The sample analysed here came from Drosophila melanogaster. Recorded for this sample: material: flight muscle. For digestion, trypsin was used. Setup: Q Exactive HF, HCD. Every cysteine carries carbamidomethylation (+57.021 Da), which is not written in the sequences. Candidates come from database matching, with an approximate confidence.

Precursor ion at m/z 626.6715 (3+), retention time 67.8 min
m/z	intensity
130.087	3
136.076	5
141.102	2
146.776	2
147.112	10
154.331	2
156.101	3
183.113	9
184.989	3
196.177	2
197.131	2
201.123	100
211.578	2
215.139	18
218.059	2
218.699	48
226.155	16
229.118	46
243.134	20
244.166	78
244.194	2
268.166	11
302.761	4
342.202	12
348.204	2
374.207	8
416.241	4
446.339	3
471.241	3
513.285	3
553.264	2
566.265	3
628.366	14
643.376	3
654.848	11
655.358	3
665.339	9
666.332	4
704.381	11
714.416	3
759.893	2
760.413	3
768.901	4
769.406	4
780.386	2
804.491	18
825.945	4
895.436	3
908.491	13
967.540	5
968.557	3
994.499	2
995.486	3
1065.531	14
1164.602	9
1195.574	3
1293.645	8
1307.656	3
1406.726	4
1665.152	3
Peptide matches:
#1 DLLEVADTLGHATQAVPK [0.99]
Molecular formula: C82H136N22O28
Bond coverage: 9 of 17
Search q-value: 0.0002
Measured neutral mass: 1876.993 Da
Order not fixed by the main ion series: D1-L2, A6-L9, G10-H11, T13-V16
Annotated peaks: 201.123 -> a2, 244.166 -> y2, 229.118 -> b2, 243.134 -> int LE, 215.139 -> int TL, 226.155 -> y2-H2O, 908.491 -> y9, 342.202 -> b3, 268.166 -> int AVP, 704.381 -> y14++, 654.848 -> y13++, 147.112 -> y1, 1164.602 -> b11, 769.406 -> y15++ 13C, 768.901 -> y15++, 471.241 -> b4, 643.376 -> y6, 130.087 -> y1-NH3, 714.416 -> y7, 759.893 -> y15-H2O++